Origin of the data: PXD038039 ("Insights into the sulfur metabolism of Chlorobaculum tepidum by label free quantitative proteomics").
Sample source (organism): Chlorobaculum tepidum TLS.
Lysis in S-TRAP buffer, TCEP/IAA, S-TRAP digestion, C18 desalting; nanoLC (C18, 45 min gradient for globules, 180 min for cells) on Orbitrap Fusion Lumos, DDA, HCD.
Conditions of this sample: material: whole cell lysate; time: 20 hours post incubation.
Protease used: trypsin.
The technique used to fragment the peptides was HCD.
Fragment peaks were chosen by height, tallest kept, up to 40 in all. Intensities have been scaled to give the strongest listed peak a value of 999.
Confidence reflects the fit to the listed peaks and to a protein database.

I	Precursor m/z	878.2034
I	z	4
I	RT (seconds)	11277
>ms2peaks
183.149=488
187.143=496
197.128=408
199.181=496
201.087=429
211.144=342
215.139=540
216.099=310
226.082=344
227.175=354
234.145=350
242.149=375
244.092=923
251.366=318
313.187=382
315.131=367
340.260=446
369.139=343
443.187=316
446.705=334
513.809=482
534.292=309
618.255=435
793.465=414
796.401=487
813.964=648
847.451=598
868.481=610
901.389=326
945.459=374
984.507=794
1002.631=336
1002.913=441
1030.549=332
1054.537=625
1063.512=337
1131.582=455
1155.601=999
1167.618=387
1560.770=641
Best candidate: DQAGALIPAHFITEVTATIGGDTVFHAELGSGVSK
Confidence in the match: 90%
Share of listed intensity explained: 34%
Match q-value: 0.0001
Precursor neutral mass: 3508.784 Da
Order not fixed by the main ion series: D1-Q2, G4-A5, L6-I19, G20-V24, A27-L29, G30-V33, S34-K35
Identified fragments: 216.099 a2, 226.082 b2-H2O, 234.145 y2, 242.149 internal GAL, 244.092 b2, 313.187 internal AGAL, 315.131 b3, 443.187 b5, 534.292 y6, 847.451 y9, 984.507 y10, 1131.582 y11, 1560.770 y16